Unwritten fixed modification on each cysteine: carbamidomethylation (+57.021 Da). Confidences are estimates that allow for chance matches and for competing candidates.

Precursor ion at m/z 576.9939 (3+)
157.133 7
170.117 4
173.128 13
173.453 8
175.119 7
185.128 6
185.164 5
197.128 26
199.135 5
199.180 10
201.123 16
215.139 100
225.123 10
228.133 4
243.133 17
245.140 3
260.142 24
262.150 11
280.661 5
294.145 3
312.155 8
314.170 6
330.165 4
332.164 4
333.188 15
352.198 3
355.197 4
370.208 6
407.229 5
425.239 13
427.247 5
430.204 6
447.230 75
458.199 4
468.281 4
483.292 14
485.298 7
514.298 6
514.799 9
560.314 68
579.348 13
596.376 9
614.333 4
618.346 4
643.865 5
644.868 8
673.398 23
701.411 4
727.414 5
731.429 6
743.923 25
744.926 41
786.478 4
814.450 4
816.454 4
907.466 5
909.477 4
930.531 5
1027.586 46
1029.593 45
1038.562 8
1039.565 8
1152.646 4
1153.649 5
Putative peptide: EISLMKPGSLLINASR
Chance of being right: 0.99
PTMs: none
Chemical formula: C75H133N21O23S
Intensity explained: 65%
Bond coverage: 12 of 15
Protein match: D-3-phosphoglycerate dehydrogenase (serA, P0A9T2)
Position in protein: 225-240
Measured neutral mass: 1727.960 Da
Residues whose order the peaks leave open: E1-I2, M5-K6, G8-S9
Peak assignments: y1 = 175.12 | y2 = 262.15 | y3 = 333.19 | y4 = 447.23 | y5 = 560.31 | y5^2 = 280.66 | y6 = 673.40 | y7 = 786.48 | y9 = 930.53 | y10 = 1027.59 | y10^2 = 514.30 | y12^2 = 643.87 | y14^2 = 743.92 | b2 = 243.13 | b3 = 330.17 | y4-17 = 430.20 | b2-18 = 225.12 | b3-18 = 312.16 | b4-18 = 425.24 | b10-18 = 1038.56 | a2 = 215.14 | internal-IS-28 = 173.13 | internal-IS = 201.12 | internal-IN = 228.13 | internal-MK = 260.14 | internal-SLM = 332.16 | internal-PGSL = 355.20 | internal-KPGS = 370.21 | internal-PGSLL = 468.28 | b10-18 isotope = 1039.57

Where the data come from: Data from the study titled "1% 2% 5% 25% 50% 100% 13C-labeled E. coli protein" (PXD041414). The biological source of the sample is Escherichia coli. Experimental condition: material: cells; medium: M9 minimal medium with glucose; extract: TCA-acetone protein extract, FASP tryptic digest; treatment: 13C-glucose labelling; dose: 5% 13C atom abundance. The proteins underwent trypsin digestion. Instrument and fragmentation method: Orbitrap Fusion, HCD.